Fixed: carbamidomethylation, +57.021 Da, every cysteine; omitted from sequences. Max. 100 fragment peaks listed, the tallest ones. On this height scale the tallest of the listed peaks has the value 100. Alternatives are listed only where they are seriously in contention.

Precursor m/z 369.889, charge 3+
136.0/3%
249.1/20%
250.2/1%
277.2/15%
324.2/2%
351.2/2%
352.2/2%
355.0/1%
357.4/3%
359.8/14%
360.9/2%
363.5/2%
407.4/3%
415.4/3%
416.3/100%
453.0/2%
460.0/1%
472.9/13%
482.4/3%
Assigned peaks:
ion	m/z
y6++	324.2
y7++ +A	359.8
y8++ +I	416.3
y9++ +L	472.9
b2+ +YL	277.2
y8-H2O++	407.4
a2+	249.1
Candidate peptides:
- YLIATTAAKR | 0.90
PTMs: none | Calculated monoisotopic mass: 1106.6448 Da | Explained intensity: 86% | Cleavages seen: 4 of 9 | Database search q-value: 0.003 | Taxon: Staphylococcus aureus

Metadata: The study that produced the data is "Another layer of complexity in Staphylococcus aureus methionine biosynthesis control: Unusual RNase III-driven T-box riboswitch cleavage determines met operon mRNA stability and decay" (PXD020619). The sample under study is from Staphylococcus aureus subsp. aureus str. Newman. Sample conditions: strain: Newman; material: cells; medium: chemically defined medium without methionine; treatment: methionine addition after methionine deprivation; dose: 10 mM methionine. Proteins were digested with trypsin. Fragment masses are of low resolution, good to about 0.5 m/z.